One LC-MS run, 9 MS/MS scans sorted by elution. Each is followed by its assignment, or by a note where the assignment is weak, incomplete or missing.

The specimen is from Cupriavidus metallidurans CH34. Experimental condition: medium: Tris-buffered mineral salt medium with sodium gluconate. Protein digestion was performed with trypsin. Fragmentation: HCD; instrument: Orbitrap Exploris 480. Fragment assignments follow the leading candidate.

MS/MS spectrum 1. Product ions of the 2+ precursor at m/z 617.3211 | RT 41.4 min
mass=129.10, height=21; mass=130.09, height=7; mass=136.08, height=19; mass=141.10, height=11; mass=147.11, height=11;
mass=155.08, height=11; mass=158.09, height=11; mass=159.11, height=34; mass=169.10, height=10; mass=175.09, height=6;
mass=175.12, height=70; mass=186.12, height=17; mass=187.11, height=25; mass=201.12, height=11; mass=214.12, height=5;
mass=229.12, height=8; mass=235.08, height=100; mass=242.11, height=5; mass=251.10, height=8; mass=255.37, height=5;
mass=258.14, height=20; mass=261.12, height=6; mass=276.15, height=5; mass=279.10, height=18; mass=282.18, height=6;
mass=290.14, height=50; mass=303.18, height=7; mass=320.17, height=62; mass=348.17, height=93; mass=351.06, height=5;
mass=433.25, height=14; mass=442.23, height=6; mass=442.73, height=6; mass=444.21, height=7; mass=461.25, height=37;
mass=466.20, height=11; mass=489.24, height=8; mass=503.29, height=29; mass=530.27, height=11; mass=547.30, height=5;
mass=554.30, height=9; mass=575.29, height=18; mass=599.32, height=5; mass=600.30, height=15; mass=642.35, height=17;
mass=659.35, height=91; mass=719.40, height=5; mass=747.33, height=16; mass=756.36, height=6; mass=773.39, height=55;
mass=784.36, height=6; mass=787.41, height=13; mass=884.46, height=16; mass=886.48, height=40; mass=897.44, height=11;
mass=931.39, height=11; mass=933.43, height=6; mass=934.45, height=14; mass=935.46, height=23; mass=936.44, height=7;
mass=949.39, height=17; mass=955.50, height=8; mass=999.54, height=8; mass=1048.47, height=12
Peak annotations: {"y1-NH3": 158.09, "y1": 175.12, "b2": 235.08, "y2": 303.18, "a3": 320.17, "b3": 348.17, "a4": 433.25, "b4": 461.25, "b10++": 530.27, "a5": 547.30, "b5": 575.29, "y6": 659.35, "b7-NH3": 756.36, "b7": 773.39, "y8": 886.48, "y9": 999.54}
What it could be:
1) HN(-nh3)LLNPTGTQR (confidence 0.75)
2) anything else (confidence 0.25)

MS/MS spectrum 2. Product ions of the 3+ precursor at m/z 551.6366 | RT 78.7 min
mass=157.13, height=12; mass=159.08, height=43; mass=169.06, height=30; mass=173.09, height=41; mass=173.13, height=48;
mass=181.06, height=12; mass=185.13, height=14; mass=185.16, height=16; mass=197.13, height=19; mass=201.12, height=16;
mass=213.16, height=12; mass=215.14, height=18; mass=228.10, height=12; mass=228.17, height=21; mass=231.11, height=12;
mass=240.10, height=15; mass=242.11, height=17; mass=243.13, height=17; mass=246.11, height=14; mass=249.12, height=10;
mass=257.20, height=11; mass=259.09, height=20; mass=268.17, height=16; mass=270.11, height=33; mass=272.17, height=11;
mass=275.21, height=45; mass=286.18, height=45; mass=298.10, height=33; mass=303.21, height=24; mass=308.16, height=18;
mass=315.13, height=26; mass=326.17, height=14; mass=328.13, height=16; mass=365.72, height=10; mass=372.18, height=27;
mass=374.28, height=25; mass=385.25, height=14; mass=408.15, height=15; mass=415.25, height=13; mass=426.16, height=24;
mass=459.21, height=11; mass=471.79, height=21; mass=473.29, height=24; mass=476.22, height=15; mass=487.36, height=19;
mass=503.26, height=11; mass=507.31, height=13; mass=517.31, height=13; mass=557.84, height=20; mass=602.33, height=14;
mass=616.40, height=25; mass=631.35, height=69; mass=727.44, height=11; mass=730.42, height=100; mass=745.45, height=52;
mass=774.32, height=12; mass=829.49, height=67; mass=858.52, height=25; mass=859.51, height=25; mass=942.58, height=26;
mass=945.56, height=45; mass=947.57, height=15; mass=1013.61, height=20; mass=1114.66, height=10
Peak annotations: {"b2": 169.06, "int ITA-H2O": 268.17, "a3": 270.11, "int ITA": 286.18, "b3": 298.10, "y2": 303.21, "int GEQ": 315.13, "y6++": 365.72, "int TALV": 385.25, "b4-H2O": 408.15, "y7++": 415.25, "b4": 426.16, "y8++": 471.79, "y9++": 507.31, "y4": 517.31, "y10++": 557.84, "y5": 631.35, "y6": 730.42, "y7": 829.49, "y8": 942.58, "y9": 1013.61, "y10": 1114.66}
What it could be:
1) (pyro)-EGEQITALVVNVDRK (confidence 0.70)
2) anything else (confidence 0.30)

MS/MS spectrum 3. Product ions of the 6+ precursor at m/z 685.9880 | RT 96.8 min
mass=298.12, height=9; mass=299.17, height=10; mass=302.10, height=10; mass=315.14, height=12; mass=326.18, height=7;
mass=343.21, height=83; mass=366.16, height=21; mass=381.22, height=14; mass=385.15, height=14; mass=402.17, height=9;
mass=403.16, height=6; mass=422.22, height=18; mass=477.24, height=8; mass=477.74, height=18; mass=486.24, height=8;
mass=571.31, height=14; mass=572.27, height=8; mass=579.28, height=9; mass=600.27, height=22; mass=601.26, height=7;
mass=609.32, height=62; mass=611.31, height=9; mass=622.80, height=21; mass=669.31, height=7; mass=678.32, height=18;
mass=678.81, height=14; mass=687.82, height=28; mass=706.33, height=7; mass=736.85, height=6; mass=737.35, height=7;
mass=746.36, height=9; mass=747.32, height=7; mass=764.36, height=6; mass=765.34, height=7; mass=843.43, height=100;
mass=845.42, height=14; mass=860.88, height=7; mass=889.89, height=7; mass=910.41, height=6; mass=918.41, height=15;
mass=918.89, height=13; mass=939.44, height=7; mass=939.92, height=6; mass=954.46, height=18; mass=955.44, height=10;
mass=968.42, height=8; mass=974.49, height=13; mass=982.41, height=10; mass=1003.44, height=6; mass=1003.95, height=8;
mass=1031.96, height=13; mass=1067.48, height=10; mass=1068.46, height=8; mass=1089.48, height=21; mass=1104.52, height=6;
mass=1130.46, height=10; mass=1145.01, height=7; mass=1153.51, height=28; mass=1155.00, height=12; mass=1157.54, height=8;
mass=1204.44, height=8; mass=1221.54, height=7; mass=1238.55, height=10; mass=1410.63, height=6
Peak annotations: {"b4": 299.17, "int N(deam)GE": 302.10, "int WQ": 315.14, "int HPM": 366.16, "y3": 381.22, "int ESW-H2O": 385.15, "int SWQ": 402.17, "int ESW": 403.16, "y7++": 422.22, "y8-NH3++": 477.74, "y8++": 486.24, "y9++": 579.28, "b7": 600.27, "y5": 609.32, "y10++": 622.80, "b19+++": 669.31, "y11-H2O++": 678.32, "y11-NH3++": 678.81, "y12++": 736.85, "y6": 746.36, "y7": 843.43, "y16++": 939.92, "y8-NH3": 954.46, "b19++": 1003.44, "b19++ isotope": 1003.95, "b20++": 1067.48, "y9": 1157.54, "b24++": 1238.55}
What it could be:
1) AVGAN(deam)GEVETHFC(cam)EPIGHVQVAGDYVESWQPHPMHPK (confidence 0.80)
2) anything else (confidence 0.20)

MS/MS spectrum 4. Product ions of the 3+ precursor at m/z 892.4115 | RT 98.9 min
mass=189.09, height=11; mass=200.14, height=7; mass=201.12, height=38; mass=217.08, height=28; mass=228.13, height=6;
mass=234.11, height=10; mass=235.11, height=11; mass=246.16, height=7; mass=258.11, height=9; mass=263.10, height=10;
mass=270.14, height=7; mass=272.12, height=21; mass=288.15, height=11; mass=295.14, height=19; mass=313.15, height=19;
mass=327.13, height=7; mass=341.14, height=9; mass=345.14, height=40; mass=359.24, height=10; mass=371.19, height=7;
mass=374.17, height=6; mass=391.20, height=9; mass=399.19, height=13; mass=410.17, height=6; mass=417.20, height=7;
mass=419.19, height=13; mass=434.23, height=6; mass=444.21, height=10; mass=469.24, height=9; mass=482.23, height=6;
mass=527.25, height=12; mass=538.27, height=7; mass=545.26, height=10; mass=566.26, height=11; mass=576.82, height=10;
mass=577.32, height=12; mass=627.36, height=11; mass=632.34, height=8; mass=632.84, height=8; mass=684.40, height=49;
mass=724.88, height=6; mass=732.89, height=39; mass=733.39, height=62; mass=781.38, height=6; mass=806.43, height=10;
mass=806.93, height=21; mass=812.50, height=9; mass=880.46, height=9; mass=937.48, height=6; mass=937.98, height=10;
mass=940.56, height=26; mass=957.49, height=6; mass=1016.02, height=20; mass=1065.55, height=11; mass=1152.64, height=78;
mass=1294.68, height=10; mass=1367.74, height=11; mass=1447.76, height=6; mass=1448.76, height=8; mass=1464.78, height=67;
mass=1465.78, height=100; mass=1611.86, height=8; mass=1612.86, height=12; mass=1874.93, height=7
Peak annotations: {"y2": 246.16, "y3": 359.24, "y6": 627.36, "y18++": 957.49, "y12": 1294.68}
What it could be:
1) C(pyrocam)PFC(cam)DVGHGRPDPLDVNEPGNLAR (confidence 0.35)
2) anything else (confidence 0.65)

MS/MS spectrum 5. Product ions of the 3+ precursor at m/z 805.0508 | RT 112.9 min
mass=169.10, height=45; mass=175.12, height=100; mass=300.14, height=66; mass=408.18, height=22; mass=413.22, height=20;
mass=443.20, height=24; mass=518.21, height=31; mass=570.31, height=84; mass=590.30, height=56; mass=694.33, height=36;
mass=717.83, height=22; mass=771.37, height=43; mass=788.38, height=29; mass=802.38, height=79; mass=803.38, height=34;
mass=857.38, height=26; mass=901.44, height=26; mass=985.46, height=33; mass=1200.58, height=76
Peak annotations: {"int AP": 169.10, "y1": 175.12, "int PAM": 300.14, "b4": 443.20, "y5": 590.30, "b7": 694.33, "y7": 802.38, "b8": 857.38, "y8": 901.44, "b9": 985.46, "y11": 1200.58}
What it could be:
1) HFSAPPGYQLDPAMVPDWAASR (confidence 0.90)
Theoretical neutral mass: 2412.1321 Da; Mass error: -0.6 ppm; Source protein: Ornithine carbamoyltransferase (argF, Q1LJA1); Termini: one end was not made by the enzyme

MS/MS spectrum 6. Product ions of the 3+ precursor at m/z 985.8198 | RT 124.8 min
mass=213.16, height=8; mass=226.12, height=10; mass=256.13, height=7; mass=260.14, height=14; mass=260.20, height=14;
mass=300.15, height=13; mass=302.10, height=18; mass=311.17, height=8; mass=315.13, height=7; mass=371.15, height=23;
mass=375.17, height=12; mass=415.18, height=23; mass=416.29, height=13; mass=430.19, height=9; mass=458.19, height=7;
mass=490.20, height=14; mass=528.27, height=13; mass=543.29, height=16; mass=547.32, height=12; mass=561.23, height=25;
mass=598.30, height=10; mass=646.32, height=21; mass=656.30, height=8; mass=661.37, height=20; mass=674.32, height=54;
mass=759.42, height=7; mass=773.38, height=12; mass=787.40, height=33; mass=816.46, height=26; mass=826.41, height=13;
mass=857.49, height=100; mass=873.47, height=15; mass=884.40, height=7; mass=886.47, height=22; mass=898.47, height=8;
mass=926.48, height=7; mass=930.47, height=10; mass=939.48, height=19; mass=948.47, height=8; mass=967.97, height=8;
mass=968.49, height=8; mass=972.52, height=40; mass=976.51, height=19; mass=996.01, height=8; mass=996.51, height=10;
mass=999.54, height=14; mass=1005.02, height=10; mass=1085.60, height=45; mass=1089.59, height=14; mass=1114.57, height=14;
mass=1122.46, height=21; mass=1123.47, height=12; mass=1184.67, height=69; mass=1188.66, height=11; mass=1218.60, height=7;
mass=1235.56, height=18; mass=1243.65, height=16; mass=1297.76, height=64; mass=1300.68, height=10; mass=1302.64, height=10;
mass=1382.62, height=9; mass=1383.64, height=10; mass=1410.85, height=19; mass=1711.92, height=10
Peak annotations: {"y2": 260.20, "y15++": 787.40, "b15++": 884.40, "y9": 976.51, "y10": 1089.59, "b9": 1122.46, "y11": 1188.66, "b10": 1235.56, "b11": 1382.62}
What it could be:
1) NFREETETDLFGEQAVLC(cam)GGTVELIK (confidence 0.90)
Theoretical neutral mass: 2954.4332 Da; Mass error: +1.5 ppm; Source protein: Ketol-acid reductoisomerase (NADP(+)) (ilvC, Q1LPX7); Termini: one end was not made by the enzyme

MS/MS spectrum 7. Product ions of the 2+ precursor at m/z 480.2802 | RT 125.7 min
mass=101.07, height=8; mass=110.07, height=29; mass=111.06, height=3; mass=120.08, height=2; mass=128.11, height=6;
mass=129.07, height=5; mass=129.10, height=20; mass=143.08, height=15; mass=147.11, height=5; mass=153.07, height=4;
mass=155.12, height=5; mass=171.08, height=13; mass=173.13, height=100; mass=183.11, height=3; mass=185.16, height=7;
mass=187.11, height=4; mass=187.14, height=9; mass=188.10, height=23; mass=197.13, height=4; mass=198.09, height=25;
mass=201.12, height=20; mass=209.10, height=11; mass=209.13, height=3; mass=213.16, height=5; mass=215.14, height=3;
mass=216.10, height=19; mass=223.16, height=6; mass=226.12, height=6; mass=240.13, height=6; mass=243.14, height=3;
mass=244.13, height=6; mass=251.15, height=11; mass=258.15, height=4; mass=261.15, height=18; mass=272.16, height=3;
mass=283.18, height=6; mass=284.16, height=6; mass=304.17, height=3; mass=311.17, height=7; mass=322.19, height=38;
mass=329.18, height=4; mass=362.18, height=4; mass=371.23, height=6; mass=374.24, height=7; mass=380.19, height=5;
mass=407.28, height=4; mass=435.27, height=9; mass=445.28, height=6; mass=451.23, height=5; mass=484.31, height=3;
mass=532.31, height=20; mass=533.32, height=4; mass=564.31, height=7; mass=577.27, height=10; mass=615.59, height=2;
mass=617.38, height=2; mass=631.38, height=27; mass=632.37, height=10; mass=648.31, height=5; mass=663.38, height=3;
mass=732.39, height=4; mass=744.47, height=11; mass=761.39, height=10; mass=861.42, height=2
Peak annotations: {"y1-H2O": 129.10, "y1": 147.11, "a2": 188.10, "b2-H2O": 198.09, "b2": 216.10, "y2-NH3": 244.13, "y5-NH3++": 258.15, "y2": 261.15, "int SAL": 272.16, "b3-H2O": 311.17, "b3": 329.18, "y3": 374.24, "y4": 445.28, "y5": 532.31, "y6": 631.38, "y7": 744.47}
What it could be:
1) NTIVSALNK (confidence 0.99)
Theoretical neutral mass: 958.5447 Da; Mass error: +1.1 ppm; Source protein: Histone-like DNA-binding protein (Rmet_4742, Q1LE22); Termini: one end was not made by the enzyme

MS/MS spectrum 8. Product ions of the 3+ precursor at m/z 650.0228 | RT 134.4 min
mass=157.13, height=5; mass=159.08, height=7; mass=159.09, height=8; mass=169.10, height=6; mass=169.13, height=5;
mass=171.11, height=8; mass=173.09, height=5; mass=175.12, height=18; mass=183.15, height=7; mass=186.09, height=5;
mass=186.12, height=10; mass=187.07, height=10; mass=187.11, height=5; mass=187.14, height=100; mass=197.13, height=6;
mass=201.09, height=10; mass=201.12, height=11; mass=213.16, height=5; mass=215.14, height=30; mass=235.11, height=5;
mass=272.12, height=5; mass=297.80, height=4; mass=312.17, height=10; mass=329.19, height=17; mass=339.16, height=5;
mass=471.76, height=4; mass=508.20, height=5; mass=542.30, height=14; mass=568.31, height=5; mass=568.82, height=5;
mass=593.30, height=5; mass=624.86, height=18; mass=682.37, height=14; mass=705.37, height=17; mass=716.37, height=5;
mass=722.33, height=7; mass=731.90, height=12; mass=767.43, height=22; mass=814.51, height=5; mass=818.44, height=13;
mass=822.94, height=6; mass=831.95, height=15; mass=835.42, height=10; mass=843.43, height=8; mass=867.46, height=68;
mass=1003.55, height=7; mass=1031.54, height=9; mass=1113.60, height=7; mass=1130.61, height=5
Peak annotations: {"int AV": 171.11, "int AE-CO": 173.09, "y1": 175.12, "a2": 187.14, "b2-H2O": 197.13, "int AE": 201.09, "int VL": 213.16, "b2": 215.14, "int AEA": 272.12, "y3-NH3": 312.17, "y3": 329.19, "y5": 542.30, "y12++": 682.37, "y6": 705.37, "b7": 722.33, "y13++": 731.90, "y14++": 767.43, "y7": 818.44, "y15-H2O++": 822.94, "y15++": 831.95, "b8": 835.42, "y16++": 867.46, "a10": 1003.55, "b10": 1031.54, "b11": 1130.61}
What it could be:
1) TIAEAVDLPVVLYNVPGR, carrying a sodium ion in place of a proton (+21.982 Da) at an undetermined site (confidence 0.90)
Source protein: 4-hydroxy-tetrahydrodipicolinate synthase (dapA, Q1LPH2)

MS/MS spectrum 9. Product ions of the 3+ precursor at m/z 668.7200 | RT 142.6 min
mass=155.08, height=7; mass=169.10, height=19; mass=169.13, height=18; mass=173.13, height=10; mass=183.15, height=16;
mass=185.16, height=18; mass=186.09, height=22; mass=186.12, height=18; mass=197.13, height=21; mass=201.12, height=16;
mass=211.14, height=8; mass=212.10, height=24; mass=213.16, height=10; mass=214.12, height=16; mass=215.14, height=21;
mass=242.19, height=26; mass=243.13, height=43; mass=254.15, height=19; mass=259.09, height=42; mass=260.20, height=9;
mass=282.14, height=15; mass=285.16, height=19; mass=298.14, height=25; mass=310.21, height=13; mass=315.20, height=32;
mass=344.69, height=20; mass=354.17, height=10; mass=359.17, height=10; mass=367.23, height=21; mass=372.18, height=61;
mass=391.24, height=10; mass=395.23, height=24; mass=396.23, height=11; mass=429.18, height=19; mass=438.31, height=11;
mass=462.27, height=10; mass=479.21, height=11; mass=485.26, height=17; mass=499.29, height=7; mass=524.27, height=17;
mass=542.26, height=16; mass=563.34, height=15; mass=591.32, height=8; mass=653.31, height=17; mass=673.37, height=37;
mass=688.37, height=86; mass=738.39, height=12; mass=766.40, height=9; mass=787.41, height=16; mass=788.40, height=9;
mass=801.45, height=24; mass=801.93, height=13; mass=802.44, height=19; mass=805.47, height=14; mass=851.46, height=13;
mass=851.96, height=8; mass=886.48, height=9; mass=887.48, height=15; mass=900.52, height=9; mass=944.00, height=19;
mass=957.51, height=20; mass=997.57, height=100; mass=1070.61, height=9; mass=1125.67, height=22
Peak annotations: {"a2": 155.08, "y2-H2O": 242.19, "a3": 254.15, "y2": 260.20, "b3": 282.14, "int PAE": 298.14, "int PVL": 310.21, "y6++": 344.69, "int IEE-H2O": 354.17, "a4": 367.23, "int IEE": 372.18, "y3": 391.24, "b4": 395.23, "int PAEM": 429.18, "int IKPV": 438.31, "int IEEI": 485.26, "y9++": 499.29, "b5": 524.27, "int PAEML": 542.26, "y10++": 563.34, "y5": 591.32, "b6": 653.31, "y6": 688.37, "b7": 766.40, "y7": 801.45, "y14++": 805.47, "y8": 900.52, "y9": 997.57, "y10": 1125.67}
What it could be:
1) (pyro)-EAVIEEIIKPVLPAEMLK (confidence 0.75)
2) anything else (confidence 0.25)